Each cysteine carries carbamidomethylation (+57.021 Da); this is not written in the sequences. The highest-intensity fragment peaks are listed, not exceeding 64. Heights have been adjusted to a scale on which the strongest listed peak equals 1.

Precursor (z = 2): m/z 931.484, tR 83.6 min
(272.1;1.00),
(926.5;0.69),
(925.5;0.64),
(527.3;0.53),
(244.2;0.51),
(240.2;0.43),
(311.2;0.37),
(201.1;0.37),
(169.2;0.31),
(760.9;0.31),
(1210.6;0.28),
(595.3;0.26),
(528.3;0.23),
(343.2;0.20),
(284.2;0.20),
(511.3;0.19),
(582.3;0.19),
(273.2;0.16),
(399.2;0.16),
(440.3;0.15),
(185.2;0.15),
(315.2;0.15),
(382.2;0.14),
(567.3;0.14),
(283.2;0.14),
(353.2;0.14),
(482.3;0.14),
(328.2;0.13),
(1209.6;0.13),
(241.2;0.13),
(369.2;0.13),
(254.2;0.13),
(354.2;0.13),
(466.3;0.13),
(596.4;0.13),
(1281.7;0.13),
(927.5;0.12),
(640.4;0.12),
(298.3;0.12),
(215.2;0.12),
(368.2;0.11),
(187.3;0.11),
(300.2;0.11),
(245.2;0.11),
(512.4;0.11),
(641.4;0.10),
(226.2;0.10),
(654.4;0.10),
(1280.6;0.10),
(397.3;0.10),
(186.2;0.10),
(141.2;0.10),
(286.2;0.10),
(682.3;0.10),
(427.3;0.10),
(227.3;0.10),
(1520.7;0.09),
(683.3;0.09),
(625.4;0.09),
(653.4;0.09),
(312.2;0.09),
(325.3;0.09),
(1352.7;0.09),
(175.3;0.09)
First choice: AEAAPAAAGGGIPGMLPWPK
P(correct): 0.99
Alternative assignments: none
Formula: C85H132N22O23S; Monoisotopic mass: 1860.9556 Da; Intensity explained: 41%; Backbone bonds with an ion: 10 of 19; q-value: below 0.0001; Observed mass: 1860.953 Da; Order not shown by the fragments: A1-E2, G9-I12, P13-M15, P17-K20
Marked peaks:
b2 201.1
y2-18 226.2
y2 or a3 244.2
b3-18 254.2
b3 272.1
a4 315.2
b4 343.2
b5 440.3
b6 511.3
y4 527.3
y4 isotope 528.3
b7 582.3
a8 625.4
y5 640.4
b8 653.4
a9 682.3
y8 925.5
y12 1209.6
y13 1280.6

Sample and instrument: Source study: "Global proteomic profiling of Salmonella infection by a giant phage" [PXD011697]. Experimental condition: organism: Salmonella enterica serovar Typhimurium; material: cells; medium: M9CA medium with glucose. Cleavage enzyme: trypsin. Analysis was carried out on Orbitrap Fusion Lumos. The fragment scans are low resolution (about ±0.5 m/z).